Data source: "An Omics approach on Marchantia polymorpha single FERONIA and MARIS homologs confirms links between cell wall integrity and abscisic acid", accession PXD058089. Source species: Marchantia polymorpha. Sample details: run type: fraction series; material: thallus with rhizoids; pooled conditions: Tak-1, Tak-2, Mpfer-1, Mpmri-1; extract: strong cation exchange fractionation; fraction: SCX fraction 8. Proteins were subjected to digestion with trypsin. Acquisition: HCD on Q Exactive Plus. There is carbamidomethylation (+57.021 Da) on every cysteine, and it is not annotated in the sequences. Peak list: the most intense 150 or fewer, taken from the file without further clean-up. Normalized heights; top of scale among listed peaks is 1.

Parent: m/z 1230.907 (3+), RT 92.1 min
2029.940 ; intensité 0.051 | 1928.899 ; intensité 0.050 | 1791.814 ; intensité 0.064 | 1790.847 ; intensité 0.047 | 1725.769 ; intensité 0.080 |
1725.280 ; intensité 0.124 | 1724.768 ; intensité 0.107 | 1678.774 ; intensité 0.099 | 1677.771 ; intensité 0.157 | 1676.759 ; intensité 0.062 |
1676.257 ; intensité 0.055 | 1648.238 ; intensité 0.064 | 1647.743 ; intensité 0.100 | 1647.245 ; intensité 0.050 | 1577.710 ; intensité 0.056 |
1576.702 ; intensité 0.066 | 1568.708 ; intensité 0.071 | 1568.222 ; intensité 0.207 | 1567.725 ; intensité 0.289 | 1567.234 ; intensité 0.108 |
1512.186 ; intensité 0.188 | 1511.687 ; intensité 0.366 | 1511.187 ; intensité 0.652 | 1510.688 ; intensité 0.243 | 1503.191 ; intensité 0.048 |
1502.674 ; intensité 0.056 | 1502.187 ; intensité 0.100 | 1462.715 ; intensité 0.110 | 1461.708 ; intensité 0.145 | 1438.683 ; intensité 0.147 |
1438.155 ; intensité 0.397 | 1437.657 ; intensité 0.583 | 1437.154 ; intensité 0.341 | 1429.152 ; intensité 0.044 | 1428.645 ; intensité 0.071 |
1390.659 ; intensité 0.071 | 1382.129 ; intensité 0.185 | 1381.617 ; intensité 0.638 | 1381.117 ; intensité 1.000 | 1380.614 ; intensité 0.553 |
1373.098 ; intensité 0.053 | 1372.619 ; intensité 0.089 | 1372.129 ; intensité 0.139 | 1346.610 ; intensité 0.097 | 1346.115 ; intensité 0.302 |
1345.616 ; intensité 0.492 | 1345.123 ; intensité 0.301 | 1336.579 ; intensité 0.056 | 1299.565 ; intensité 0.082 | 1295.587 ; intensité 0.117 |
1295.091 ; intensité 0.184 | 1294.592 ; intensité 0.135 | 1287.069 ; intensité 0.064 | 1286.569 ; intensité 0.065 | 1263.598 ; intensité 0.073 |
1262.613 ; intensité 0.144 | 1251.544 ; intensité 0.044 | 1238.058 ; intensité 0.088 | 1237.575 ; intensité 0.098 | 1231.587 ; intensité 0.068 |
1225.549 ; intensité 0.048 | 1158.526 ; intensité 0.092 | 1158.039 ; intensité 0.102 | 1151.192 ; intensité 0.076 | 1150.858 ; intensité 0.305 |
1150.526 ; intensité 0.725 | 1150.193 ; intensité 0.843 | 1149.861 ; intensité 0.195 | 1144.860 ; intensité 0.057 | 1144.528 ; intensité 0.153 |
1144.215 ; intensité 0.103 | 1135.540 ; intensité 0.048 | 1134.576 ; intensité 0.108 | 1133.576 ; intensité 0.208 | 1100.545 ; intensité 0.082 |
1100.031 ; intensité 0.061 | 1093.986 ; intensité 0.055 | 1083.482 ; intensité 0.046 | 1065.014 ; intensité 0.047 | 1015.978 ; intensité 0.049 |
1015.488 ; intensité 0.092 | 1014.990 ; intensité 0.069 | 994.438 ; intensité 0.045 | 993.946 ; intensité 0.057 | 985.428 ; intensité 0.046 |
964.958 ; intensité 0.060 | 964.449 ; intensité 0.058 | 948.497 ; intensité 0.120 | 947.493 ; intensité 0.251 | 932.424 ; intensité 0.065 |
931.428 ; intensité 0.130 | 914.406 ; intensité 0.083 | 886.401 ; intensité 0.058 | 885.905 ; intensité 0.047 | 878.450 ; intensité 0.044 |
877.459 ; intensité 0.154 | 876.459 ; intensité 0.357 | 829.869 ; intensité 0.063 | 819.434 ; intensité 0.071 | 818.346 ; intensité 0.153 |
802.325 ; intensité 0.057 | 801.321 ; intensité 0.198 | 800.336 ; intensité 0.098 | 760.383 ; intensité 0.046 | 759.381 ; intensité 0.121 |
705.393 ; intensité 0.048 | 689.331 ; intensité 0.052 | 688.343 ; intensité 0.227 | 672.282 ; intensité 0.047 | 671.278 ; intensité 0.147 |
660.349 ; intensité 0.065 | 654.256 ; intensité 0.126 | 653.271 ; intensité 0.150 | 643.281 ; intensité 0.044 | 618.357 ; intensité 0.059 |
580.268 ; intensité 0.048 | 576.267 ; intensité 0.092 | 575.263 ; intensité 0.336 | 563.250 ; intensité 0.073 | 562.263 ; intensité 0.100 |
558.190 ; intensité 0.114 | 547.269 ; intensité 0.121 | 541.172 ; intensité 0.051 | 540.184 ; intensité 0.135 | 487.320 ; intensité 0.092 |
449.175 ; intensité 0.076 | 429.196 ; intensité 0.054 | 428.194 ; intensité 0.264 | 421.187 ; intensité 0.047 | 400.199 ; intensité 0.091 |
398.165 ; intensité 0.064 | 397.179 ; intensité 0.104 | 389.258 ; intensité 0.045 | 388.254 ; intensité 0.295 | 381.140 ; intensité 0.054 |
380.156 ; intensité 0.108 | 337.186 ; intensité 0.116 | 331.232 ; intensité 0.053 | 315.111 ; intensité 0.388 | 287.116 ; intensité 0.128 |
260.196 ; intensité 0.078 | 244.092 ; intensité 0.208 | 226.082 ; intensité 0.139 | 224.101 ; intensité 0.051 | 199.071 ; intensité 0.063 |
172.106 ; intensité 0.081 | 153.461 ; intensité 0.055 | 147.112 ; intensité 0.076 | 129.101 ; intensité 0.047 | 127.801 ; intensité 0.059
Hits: {"ENPGCLFIATNCDAVTHLTDAQEWAGGGSMVGAIK": "99%"}
Modifications: only the fixed ones; Formula: C157H244N44O53S3; Bond coverage: 28 of 34; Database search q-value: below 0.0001; Measured neutral mass: 3689.699 Da; Stretches of unproven order: E1-N2, P3-G4, C12-D13, A14-V15, T19-D20
Peak labels:
  1381.117 y27++ M+1
  1511.187 y29++ M+1
  1381.617 y27++ M+2
  1437.657 y28++ M+1
  1380.614 y27++
  1345.616 y26++ M+1
  1438.155 y28++ M+2
  315.111 int(PGC)
  1511.687 y29++ M+2
  876.459 y10
  1437.154 y28++
  575.263 int(PGCLF)
  1346.115 y26++ M+2
  1345.123 y26++
  388.254 y4
  1567.725 y30++ M+1
  428.194 int(PGCL)
  947.493 y11
  1510.688 y29++
  688.343 int(PGCLFI)
  244.092 b2
  1133.576 y12
  1568.222 y30++ M+2
  801.321 b7-NH3
  1512.186 y29++ M+3
  1382.129 y27++ M+3
  1295.091 y25++ M+1
  1677.771 y17
  877.459 y10 M+1
  818.346 b7
  653.271 b6-H2O
  671.278 b6
  1461.708 y15
  1262.613 y13
  1372.129 y27-NH3++
  226.082 b2-H2O
  540.184 b5-H2O
  1294.592 y25++
  931.428 b8
  654.256 b6-NH3
  948.497 y11 M+1
  1295.587 y25++ M+2
  558.190 b5
  1462.715 y15 M+1
  1134.576 y12 M+1
  380.156 b4-H2O
  1567.234 y30++
  1647.743 y31++ M+1
  1502.187 y29-NH3++
  1678.774 y17 M+1
  1237.575 y24++
  800.336 b7-H2O
  1346.610 y26++ M+3
  576.267 int(PGCLF) M+1
  487.320 y5
  1015.488 y20++ M+1
  914.406 b8-NH3
  260.196 y2
  147.112 y1
  1428.645 y28-NH3++
  1390.659 y14
  819.434 y9
  1014.990 y20++
  932.424 b8 M+1
  398.165 b4
  1648.238 y31++ M+2
  1100.031 y22++
  964.958 y19++ M+1
  618.357 y6
  964.449 y19++
  802.325 b7-NH3 M+1
  1336.579 y26-NH3++
  429.196 int(PGCL) M+1
  381.140 b4-NH3
  331.232 y3
  541.172 b5-NH3
  1647.245 y31++
  705.393 y7
  129.101 y1-H2O
  1790.847 y18
  672.282 b6 M+1
  421.187 int(CLF)
  985.428 b9-NH3
  389.258 y4 M+1
  643.281 a6
  1429.152 y28-NH3++ M+1